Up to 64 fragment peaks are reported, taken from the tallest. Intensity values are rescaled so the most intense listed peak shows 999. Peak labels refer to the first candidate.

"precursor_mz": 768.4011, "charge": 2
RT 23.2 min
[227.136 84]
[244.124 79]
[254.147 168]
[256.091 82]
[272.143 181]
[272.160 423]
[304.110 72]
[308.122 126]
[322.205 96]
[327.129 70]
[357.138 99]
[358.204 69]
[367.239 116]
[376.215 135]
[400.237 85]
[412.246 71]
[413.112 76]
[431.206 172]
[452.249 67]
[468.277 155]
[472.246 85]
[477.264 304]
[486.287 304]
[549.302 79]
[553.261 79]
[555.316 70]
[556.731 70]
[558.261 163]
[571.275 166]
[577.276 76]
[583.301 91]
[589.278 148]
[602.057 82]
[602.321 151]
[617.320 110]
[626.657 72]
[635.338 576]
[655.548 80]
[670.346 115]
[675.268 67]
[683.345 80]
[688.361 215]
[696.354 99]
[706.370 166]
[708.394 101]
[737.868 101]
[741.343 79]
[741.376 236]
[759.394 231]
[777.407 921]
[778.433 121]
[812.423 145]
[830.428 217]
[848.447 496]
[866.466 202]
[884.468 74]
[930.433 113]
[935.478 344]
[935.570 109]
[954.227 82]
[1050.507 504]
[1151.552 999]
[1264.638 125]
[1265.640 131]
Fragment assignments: 376.22 [y4+], 477.26 [y5+], 635.34 [y7+], 706.37 [y8+], 777.41 [y9+], 848.45 [y10+], 935.48 [y11+], 1050.51 [y12+], 1151.55 [y13+], 1264.64 [y14+], 683.35 [y15++], 272.16 [b3+], 486.29 [b5+], 688.36 [b7+], 759.39 [b8+], 830.43 [b9+], 358.20 [y4-H2O+], 617.32 [y7-H2O+], 254.15 [b3-H2O+], 367.24 [b4-H2O+], 468.28 [b5-H2O+], 583.30 [b6-H2O+], 670.35 [b7-H2O+], 741.38 [b8-H2O+], 812.42 [b9-H2O+], 1265.64 [y14+ isotope]
Peptide: AVTITDSAAASATTAGK - confident, 99%
Elemental formula: C63H110N18O26 | Calculated monoisotopic mass: 1534.7839 Da | Precursor error: +2.5 ppm | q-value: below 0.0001 | Observed mass: 1534.788 Da | Specificity: one end was not made by the enzyme | Residues the ladder does not order: A1-V2, S11-A12, T14-K17

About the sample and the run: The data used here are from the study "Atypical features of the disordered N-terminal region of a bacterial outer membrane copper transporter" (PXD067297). The sample under study is from Caulobacter vibrioides NA1000. Conditions of this sample: strain: NA1000; medium: PYE. Cleaved with trypsin. Instrument used: timsTOF Pro.